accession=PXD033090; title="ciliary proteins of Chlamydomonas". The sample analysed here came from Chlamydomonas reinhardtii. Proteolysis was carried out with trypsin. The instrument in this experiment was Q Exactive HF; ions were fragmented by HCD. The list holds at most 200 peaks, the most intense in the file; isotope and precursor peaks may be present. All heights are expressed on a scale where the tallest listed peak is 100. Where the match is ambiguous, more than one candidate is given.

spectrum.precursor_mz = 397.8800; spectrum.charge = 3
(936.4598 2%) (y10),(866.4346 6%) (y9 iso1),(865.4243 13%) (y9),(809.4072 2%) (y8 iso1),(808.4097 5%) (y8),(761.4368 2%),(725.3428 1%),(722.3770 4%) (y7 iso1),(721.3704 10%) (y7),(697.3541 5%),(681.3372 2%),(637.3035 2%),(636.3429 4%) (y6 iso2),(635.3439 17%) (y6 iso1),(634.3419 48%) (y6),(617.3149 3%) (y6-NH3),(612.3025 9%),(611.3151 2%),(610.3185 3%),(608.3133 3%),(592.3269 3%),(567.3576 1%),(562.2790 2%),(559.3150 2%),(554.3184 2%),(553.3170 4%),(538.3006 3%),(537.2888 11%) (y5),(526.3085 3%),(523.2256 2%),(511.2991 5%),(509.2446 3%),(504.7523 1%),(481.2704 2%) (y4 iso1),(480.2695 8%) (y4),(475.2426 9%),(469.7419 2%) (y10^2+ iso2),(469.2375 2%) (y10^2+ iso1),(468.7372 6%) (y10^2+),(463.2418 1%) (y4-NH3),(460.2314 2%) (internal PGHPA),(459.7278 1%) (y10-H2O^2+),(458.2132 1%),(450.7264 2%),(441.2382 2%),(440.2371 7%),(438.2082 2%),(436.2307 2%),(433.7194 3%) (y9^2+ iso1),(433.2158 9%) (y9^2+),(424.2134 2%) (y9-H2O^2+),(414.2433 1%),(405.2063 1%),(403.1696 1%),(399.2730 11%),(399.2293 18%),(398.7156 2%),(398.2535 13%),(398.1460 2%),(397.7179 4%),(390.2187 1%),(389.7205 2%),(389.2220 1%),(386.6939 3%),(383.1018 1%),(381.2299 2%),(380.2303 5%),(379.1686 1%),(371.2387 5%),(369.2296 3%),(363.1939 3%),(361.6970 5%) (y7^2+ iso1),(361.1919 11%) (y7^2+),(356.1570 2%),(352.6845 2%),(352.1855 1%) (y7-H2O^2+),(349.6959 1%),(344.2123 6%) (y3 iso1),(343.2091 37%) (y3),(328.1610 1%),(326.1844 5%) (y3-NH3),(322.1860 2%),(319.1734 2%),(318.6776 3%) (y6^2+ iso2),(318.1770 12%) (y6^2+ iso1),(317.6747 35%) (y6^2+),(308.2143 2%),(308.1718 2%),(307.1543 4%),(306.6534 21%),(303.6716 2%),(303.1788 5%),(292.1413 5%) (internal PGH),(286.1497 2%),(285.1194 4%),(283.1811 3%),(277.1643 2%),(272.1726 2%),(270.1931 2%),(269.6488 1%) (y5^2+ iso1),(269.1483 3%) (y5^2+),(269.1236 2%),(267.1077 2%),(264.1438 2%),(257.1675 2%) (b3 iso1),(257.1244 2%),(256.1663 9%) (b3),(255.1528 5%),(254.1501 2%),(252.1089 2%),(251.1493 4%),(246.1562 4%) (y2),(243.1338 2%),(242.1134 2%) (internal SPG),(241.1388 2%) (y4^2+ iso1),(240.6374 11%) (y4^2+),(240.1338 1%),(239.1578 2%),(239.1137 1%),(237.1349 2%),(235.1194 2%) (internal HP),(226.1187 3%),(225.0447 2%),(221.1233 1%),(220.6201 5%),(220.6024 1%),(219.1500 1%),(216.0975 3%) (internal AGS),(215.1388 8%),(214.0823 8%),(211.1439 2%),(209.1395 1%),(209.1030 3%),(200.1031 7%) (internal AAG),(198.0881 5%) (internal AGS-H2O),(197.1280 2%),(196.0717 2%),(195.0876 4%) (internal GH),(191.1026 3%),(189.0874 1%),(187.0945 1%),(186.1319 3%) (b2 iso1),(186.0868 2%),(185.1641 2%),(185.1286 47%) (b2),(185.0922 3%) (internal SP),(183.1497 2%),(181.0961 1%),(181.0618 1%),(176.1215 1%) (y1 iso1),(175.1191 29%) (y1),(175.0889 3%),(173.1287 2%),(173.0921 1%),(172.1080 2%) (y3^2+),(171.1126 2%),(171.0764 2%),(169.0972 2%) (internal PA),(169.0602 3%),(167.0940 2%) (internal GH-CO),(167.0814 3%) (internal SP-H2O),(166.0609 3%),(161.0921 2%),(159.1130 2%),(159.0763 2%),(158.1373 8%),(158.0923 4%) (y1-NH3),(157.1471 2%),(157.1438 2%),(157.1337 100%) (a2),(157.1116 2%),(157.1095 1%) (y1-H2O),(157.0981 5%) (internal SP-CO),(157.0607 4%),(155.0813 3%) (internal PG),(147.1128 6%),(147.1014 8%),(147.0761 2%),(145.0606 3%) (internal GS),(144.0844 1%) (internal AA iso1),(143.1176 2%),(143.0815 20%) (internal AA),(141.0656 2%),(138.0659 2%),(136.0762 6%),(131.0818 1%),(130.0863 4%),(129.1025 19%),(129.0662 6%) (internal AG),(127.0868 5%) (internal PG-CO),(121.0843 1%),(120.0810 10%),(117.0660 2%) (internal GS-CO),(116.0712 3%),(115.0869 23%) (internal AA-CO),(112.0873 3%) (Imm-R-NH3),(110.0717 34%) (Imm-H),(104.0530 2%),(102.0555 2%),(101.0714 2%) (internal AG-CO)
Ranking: {"ALAAGSSPGHPAR": 0.99}
Modified residues: none
Elemental formula: C50H82N18O16
Monoisotopic mass: 1190.6156 Da
Mass error: +2.1 ppm
Explained intensity: 60%
Bonds covered: 11 of 12
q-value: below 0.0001